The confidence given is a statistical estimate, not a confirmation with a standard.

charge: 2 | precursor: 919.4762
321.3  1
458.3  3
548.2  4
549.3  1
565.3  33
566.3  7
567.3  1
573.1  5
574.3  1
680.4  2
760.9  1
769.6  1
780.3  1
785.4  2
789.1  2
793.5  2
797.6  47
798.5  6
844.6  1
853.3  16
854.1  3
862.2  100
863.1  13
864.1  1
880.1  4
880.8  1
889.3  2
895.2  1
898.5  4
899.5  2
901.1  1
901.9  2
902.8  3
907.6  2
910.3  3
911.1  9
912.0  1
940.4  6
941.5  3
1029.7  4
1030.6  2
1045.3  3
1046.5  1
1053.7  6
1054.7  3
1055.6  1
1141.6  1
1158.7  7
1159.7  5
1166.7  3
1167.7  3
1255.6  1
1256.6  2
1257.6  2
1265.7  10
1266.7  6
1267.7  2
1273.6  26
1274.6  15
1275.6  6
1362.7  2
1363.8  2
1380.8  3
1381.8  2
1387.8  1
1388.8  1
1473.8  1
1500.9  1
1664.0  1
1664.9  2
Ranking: {"DEGRDVLLFIDNIYR": "99%"}
Modifications: none | Molecular formula: C82H128N22O26 | Error: +0.5 ppm | Explained intensity: 77% | Cleavages seen: 10 of 14
Peak annotations: b4 = 458.3, y4-NH3 = 548.2, y4-NH3 iso1 = 549.3, y4 = 565.3, y4 iso1 = 566.3, b5 = 573.1, b5 iso1 = 574.3, y5 = 680.4, b7 = 785.4, y6 = 793.5, y13++ = 797.6, y14-H2O++ = 853.3, y14++ = 862.2, b8 = 898.5, b8 iso1 = 899.5, y7 = 940.4, y7 iso1 = 941.5, y8 = 1053.7, y8 iso1 = 1054.7, b10 = 1158.7, b10 iso1 = 1159.7, y9 = 1166.7, y9 iso1 = 1167.7, y10 = 1265.7, y10 iso1 = 1266.7, b11 = 1273.6, b11 iso1 = 1274.6, y11 = 1380.8, y11 iso1 = 1381.8

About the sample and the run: The peptides come from proteins digested with trypsin. Fragments were measured at unit resolution, so match them within 0.5 m/z.